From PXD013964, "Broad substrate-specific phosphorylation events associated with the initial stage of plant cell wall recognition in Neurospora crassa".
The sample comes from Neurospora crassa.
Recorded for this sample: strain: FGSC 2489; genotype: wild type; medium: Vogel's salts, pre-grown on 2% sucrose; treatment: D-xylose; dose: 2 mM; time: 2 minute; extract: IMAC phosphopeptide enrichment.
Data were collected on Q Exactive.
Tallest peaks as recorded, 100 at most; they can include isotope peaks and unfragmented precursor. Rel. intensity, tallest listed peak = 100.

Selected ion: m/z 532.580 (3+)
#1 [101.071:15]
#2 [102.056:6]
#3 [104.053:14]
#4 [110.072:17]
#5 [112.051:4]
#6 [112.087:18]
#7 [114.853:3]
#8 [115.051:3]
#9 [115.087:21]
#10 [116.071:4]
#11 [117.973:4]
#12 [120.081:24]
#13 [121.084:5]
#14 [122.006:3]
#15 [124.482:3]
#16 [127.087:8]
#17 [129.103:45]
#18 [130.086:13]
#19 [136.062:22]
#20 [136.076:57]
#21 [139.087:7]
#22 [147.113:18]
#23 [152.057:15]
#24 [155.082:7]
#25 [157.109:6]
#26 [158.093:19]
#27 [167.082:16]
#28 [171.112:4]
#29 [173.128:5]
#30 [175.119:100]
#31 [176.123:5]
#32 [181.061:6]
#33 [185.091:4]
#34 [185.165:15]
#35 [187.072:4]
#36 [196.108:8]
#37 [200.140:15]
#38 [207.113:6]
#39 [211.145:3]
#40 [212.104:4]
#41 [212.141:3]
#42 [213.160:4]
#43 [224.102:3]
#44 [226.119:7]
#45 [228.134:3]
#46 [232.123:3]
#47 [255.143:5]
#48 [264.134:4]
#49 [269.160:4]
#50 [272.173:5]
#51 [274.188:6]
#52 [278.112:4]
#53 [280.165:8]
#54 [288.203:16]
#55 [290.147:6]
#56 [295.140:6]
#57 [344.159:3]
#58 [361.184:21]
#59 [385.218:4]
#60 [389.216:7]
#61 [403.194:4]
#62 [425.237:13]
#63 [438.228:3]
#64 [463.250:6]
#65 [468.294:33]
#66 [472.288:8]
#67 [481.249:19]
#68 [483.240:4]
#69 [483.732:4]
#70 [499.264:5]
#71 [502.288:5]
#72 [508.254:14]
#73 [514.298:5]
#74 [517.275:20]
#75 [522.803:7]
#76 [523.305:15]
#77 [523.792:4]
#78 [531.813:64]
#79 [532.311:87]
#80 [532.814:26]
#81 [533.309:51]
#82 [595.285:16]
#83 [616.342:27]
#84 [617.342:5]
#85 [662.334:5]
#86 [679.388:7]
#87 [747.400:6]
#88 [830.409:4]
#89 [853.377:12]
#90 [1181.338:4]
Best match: KAS(+79.97)PQQEMVQVDR
Chance of being right: 0.99
Modified residues: phosphorylation on S3 | Monoisotopic mass: 1594.7175 Da | Cleavages seen: 6 of 12 | Observed mass: 1594.718 Da
Fragment assignments:
- imm(Q), 101.071
- imm(E), 102.056
- imm(M), 104.053
- imm(R-NH3), 112.087
- y1-H2O, 157.109
- y1-NH3, 158.093
- y1, 175.119
- y1 iso1, 176.123
- b2, 200.140
- b3-H3PO4, 269.160
- y2, 290.147
- y3, 389.216
- y4-H2O, 499.264
- y4, 517.275
- y5, 616.342
- y5 iso1, 617.342